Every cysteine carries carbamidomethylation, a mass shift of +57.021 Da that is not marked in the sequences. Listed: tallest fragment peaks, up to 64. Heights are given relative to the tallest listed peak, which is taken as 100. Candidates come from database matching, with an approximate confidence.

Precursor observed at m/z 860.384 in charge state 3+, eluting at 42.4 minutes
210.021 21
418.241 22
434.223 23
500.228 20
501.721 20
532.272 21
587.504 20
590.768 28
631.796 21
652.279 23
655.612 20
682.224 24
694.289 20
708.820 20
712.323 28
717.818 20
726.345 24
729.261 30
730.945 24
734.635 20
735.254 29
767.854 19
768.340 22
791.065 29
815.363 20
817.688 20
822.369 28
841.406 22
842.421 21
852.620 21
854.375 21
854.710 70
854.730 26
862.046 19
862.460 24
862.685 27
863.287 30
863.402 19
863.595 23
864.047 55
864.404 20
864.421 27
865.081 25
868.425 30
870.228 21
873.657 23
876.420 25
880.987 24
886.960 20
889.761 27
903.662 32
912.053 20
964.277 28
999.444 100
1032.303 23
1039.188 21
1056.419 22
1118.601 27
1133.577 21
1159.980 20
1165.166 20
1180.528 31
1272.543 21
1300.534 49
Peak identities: 434.223 [y4], 712.323 [y6], 999.444 [y8], 500.228 [y8 2+], 1300.534 [y11], 418.241 [b3], 1180.528 [b10], 590.768 [b10 2+], 726.345 [b13 2+], 876.420 [b7-H2O], 631.796 [b11-NH3 2+], 717.818 [b13-NH3 2+], 854.375 [p-H2O 3+], 854.710 [p-NH3 3+]
Proposed peptides:
- (+43.01)-VFKQYANDNGVDGEWTYDDATK (prob. 20%)
- VFK(+43.01)QYANDNGVDGEWTYDDATK (prob. 15%)
Observed mass: 2578.130 Da

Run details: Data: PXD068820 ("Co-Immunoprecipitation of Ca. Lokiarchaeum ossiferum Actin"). The sample was obtained from Candidatus Lokiarchaeum ossiferum. Recorded for this sample: material: formaldehyde-crosslinked cell lysate; treatment: anti-Lokiactin antibody pull-down; extract: immunoprecipitation, on-bead digest. Peptides were produced with trypsin as the protease. Analysis was carried out on timsTOF HT.